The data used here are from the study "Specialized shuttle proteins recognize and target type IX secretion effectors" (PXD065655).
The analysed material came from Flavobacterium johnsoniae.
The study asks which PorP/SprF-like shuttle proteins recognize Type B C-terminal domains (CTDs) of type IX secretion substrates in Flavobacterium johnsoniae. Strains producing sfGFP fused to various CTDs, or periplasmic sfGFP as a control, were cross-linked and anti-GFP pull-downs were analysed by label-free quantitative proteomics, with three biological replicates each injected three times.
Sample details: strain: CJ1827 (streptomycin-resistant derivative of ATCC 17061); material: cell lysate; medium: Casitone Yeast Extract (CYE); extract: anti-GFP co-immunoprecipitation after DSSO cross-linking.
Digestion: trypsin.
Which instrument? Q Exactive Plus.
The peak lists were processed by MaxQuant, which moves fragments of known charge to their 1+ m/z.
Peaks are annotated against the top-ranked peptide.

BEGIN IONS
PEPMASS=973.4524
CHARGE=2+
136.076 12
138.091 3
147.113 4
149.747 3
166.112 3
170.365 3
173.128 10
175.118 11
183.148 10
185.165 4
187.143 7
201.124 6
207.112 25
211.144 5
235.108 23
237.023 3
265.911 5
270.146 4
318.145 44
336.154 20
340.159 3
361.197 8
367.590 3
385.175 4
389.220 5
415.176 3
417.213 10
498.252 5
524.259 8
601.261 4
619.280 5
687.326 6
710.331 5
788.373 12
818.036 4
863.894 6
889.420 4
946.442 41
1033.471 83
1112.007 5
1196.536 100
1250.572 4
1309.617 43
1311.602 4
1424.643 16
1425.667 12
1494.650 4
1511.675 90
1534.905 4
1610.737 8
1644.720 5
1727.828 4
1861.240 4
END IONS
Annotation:
mz,ion
175.118,y1 +R
361.197,y2 +W
524.259,y3 +Y
687.326,y4 +Y
788.373,y5 +T
889.420,y6 +T
946.442,y7 +G
1033.471,y8 +S
1196.536,y9 +Y
1309.617,y10 +L
1424.643,y11 +D
1511.675,y12 +S
1610.737,y13 +V
235.108,b2 +SF
336.154,b3 +T
1494.650,y12-NH3
318.145,b3-H2O
417.213,b4-H2O
207.112,a2
173.128,TV-CO internal
201.124,TV internal
136.076,Y immonium
Call: SFTVSDLYSGTTYYWR
Confidence in the match: confident
Also possible: -
Calculated monoisotopic mass: 1944.8894 Da | Intensity explained: 80% | Bonds covered: 14 of 15 | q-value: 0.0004 | Source protein: Pectate lyase (BKM63_19820, A0A1J7BNB4) | Protein positions: 270-285 | Species: Flavobacterium johnsoniae | Order not shown by the fragments: S1-F2